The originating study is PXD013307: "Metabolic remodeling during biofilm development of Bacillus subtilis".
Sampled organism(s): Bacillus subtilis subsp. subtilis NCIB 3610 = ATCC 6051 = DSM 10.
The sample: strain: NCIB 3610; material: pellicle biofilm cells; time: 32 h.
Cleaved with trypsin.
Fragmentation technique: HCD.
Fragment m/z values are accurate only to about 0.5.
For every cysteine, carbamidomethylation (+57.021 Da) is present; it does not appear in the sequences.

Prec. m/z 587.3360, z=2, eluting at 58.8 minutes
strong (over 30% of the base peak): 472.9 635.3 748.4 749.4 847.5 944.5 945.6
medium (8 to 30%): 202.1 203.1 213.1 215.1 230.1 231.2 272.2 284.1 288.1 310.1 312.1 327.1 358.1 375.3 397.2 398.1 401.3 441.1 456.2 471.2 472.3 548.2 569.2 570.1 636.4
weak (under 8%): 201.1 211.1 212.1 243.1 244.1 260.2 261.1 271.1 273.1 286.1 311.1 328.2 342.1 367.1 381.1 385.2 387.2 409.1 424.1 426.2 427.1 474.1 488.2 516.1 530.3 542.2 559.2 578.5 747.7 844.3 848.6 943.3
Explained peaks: y2 +LR at 288.1; y3 +L at 401.3; y4 +F at 548.2; y5 +S at 635.3; y6 +L at 748.4; y7 +V at 847.5; y8 +P at 944.5; y8 2+ at 472.9; b2 +ND at 230.1; b3 +P at 327.1; b4 +V at 426.2; y2-NH3 at 271.1; b2-NH3 at 213.1; b3-NH3 at 310.1; b4-NH3 at 409.1; a2 at 202.1; prec-H2O 2+ at 578.5; y5 isotope at 636.4; y6 isotope at 749.4; y7 isotope at 848.6; y8 isotope at 945.6
Possible sequences:
* NDPVLSFLLR [99%]
Modifications: none
Chemical formula: C54H88N14O15
Precursor error: +1.8 ppm
Backbone bonds with an ion: 7 of 9
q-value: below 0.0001
Source protein: Uncharacterized N-acetyltransferase YkwB (ykwB, Q796K9)
Position in protein: 180-189
Species: Bacillus subtilis
Neutral mass: 1172.657 Da
Residues the ladder does not order: N1-D2, L9-R10